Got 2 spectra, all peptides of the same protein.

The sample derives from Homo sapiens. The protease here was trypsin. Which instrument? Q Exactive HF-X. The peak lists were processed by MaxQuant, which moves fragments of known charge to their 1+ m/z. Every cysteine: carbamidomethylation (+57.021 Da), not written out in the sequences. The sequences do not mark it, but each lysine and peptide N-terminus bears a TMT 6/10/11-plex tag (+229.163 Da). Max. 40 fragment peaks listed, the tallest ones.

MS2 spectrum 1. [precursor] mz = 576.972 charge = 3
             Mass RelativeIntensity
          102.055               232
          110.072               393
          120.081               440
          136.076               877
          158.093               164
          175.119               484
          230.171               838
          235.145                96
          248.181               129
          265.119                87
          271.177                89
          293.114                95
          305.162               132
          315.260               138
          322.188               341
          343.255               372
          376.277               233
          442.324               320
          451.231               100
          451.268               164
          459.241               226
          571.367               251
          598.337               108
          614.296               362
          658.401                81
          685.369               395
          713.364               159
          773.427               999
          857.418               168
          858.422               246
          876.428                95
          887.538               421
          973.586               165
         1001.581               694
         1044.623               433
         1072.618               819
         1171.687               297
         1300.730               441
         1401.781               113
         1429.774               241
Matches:
1. IVESDVGDSFYIR, almost certain, 99%
Peak identities:
102.055: imm. E
120.081: imm. F
136.076: imm. Y
158.093: y1-NH3
175.119: y1
230.171: cleaved tag
271.177: y2-NH3
315.260: a1
343.255: b1
442.324: b2
451.268: y3
571.367: b3
598.337: y4
658.401: b4
685.369: y5
773.427: b5
857.418: y7

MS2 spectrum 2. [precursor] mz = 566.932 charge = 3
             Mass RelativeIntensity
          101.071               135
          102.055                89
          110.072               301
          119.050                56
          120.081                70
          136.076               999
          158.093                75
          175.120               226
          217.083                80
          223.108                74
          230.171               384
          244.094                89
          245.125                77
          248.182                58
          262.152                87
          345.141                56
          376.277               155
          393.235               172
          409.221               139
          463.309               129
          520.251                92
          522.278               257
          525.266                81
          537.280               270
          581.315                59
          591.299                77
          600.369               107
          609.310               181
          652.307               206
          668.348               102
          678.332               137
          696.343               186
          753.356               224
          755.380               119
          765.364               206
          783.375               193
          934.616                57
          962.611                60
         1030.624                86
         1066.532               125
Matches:
1. YESSSYTDQFSR, almost certain, 99%
Peak identities:
101.071: imm. Q
102.055: imm. E
120.081: imm. F
136.076: imm. Y
158.093: y1-NH3
175.120: y1
217.083: internal-ES
230.171: cleaved tag
244.094: internal-DQ
245.125: y2-NH3
262.152: y2
345.141: internal-TDQ
393.235: b1
409.221: y3
520.251: y4-NH3
522.278: b2
537.280: y4
581.315: a3
591.299: b3-H2O
609.310: b3
652.307: y5
668.348: a4
678.332: b4-H2O
696.343: b4
753.356: y6
755.380: a5
765.364: b5-H2O
783.375: b5

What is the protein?
Tight junction protein 1 (TJP1, Q07157).